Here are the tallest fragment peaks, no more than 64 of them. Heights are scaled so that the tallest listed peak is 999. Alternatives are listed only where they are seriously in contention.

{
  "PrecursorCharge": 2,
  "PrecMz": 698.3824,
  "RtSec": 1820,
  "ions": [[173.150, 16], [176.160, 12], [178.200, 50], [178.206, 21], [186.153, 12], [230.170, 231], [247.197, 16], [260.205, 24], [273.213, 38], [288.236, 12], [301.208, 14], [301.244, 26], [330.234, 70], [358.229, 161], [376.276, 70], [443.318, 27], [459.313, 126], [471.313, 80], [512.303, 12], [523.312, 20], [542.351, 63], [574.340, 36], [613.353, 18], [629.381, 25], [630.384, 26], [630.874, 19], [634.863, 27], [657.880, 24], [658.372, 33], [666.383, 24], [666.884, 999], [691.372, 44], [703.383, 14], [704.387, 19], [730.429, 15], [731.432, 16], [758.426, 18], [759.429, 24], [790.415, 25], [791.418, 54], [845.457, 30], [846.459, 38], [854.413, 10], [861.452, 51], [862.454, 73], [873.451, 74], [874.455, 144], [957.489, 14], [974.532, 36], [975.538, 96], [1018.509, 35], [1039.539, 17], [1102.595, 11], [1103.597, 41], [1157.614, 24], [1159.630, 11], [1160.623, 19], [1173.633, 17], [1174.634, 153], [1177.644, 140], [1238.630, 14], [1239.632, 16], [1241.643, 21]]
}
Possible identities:
1. (+229.16)-QLASEDM(+15.99)K(+229.16): 0.99
Modified residues: a TMT 6/10/11-plex tag on the N-terminus, oxidation on M7 and a TMT 6/10/11-plex tag on K8; Chemical formula: C53[13C]8H104N12[15N]2O20S; Theoretical neutral mass: 1394.7481 Da; Mass error: +1.5 ppm; Explained intensity: 33%; Bonds covered: 7 of 7; Source protein: 3-alpha-hydroxysteroid dehydrogenase type 1 (Akr1c14, Q91WT7); Protein positions: 287-294; Taxon: Mus musculus; Observed mass: 1394.750 Da; Termini: one end was not made by the enzyme; Order taken from the database: none
Matched peaks:
mz,ion
230.170,tag ion
330.234,a1
358.229,b1
376.276,y1
443.318,a2
459.313,y2-CH4SO
471.313,b2
523.312,y2
542.351,b3
574.340,y3-CH4SO
629.381,b4
666.383,p-CH4SO^2
703.383,y4-CH4SO
730.429,a5
758.426,b5
790.415,y5-CH4SO
845.457,a6
854.413,y5
861.452,y6-CH4SO
873.451,b6
974.532,y7-CH4SO

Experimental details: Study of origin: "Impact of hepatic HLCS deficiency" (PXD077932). This sample is of Mus musculus origin. The sample: run type: fraction series; material: liver; genotype: Hlcs floxed; time: 24 h fasted; tmt mix: eGFP-injected control and iCre-injected Hlcs liver knockout; fraction: 16. Digestion was done with trypsin. Spectra were acquired by HCD fragmentation; the instrument was Orbitrap Fusion Lumos.